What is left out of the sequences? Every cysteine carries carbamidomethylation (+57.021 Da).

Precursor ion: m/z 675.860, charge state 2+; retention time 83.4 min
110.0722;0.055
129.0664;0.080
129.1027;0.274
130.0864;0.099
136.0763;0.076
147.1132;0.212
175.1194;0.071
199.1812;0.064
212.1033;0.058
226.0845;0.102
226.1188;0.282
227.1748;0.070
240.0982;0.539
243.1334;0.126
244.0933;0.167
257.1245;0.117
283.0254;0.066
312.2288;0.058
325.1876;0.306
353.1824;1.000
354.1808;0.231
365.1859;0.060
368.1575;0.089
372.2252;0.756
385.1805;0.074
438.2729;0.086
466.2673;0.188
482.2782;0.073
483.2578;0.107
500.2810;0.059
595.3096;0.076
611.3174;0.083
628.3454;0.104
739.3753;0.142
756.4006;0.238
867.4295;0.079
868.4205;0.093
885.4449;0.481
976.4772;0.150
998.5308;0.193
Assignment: (pyro)-QQLLEQQQPQK (0.90)
Calculated monoisotopic mass: 1349.6939 Da | Intensity explained: 84% | Bonds covered: 8 of 10 | Protein: SR-related and CTD-associated factor 8 (SCAF8, Q9UPN6) | Residues the ladder does not order: Q1-Q2, P9-Q10
Ions assigned: y1-H2O at 129.10; y1-NH3 at 130.09; y1 at 147.11; internal-LL-CO at 199.18; a2 at 212.10; internal-QP at 226.12; internal-LL at 227.17; b2 at 240.10; internal-LE at 243.13; internal-QQ at 257.12; a3 at 325.19; b3 at 353.18; internal-QQP at 354.18; y3 at 372.23; a4 at 438.27; b4 at 466.27; y4-NH3 at 483.26; y4 at 500.28; b5 at 595.31; y5-NH3 at 611.32; y5 at 628.35; y6-NH3 at 739.38; y6 at 756.40; y7-H2O at 867.43; y7-NH3 at 868.42; y7 at 885.44; y8 at 998.53

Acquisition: Taxonomy: Homo sapiens. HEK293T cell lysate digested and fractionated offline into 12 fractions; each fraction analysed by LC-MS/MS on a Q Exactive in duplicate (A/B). Cleaved with trypsin. Precursors were fragmented using HCD.